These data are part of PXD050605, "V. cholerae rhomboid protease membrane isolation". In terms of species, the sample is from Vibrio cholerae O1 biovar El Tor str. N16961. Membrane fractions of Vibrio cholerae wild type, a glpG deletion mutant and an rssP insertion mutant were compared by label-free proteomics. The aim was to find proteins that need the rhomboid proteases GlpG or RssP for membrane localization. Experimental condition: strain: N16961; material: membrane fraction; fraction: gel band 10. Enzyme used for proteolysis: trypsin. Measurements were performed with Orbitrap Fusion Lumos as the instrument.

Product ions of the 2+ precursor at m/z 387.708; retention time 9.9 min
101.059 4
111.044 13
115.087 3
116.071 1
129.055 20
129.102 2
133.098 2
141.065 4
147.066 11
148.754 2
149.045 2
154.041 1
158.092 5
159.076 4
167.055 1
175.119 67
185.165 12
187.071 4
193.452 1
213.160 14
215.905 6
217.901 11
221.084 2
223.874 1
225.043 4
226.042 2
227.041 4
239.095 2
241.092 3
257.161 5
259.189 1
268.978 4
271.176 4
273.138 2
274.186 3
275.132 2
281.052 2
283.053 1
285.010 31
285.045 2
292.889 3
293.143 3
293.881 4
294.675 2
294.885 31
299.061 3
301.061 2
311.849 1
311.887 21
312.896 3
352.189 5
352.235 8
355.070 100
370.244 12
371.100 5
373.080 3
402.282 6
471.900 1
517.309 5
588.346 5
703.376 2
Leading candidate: ADADKVR 0.99
Theoretical neutral mass: 773.4032 Da; Bonds covered: 6 of 6; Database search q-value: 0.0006; Protein's organism: Vibrio cholerae; Neutral mass: 773.401 Da
Annotated peaks:
* 158.092 = y1-NH3
* 159.076 = a2
* 175.119 = y1
* 187.071 = b2
* 257.161 = y2-NH3
* 274.186 = y2
* 294.675 = y5++
* 352.189 = y6++
* 402.282 = y3
* 517.309 = y4
* 588.346 = y5
* 703.376 = y6